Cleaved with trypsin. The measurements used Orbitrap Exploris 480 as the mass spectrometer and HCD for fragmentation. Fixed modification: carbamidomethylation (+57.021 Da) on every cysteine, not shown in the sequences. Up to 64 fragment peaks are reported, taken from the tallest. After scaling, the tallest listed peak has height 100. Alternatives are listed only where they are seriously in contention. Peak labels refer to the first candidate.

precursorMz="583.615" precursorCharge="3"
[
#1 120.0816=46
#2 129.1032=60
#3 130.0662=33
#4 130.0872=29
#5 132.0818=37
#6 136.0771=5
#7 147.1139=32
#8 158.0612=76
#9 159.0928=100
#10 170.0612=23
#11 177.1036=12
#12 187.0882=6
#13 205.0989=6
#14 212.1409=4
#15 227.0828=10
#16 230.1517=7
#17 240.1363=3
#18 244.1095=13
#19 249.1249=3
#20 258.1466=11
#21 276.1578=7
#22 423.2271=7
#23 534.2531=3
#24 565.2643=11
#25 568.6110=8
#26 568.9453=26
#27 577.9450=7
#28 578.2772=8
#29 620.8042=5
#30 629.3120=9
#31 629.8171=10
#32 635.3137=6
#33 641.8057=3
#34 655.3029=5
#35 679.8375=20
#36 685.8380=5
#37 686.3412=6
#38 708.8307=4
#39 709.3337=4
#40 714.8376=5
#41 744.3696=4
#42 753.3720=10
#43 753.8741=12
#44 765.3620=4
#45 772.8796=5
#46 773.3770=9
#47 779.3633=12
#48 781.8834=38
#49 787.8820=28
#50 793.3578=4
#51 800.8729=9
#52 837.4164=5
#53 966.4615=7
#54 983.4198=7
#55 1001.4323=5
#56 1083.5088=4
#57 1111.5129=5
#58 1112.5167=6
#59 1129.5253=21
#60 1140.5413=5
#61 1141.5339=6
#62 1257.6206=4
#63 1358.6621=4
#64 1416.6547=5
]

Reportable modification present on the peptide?
No, there is none to report.

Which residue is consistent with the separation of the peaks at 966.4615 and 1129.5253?
Observed 163.0638, residue mass 163.0633, matched to tyrosine (Y).

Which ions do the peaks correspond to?
147.11 y1+ +K
276.16 y2+ +E
423.23 y3+ +F
837.42 y6+ +REE
966.46 y7+ +E
1129.53 y8+ +Y
565.26 y8++
1257.62 y9+ +K
629.31 y9++
1358.66 y10+ +T
679.84 y10++
753.37 y11++ +F
781.88 y12++ +G
244.11 b2+ +WG
129.10 y1-H2O+
130.09 y1-NH3+
258.15 y2-H2O+
1111.51 y8-H2O+
620.80 y9-NH3++
744.37 y11-H2O++
772.88 y12-H2O++
773.38 y12-NH3++
655.30 b10-NH3++
793.36 b12-NH3++
577.95 prec-NH3+++
177.10 int GF-CO
205.10 int GF
212.14 int TK-H2O
230.15 int TK
249.12 int FT
120.08 immonium F
136.08 immonium Y
159.09 immonium W
578.28 prec-NH3+++ isotope
629.82 y9++ isotope
753.87 y11++ isotope
1112.52 y8-H2O+ isotope

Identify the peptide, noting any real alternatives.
{"WGFTKYEREEFEK": "99%"}

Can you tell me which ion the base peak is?
The m/z 159.0928 peak is immonium W, meaning the immonium ion of tryptophan.

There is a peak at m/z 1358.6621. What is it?
Peak at m/z 1358.6621, assigned y10+: the last 10 residues (TKYEREEFEK), charge 1+.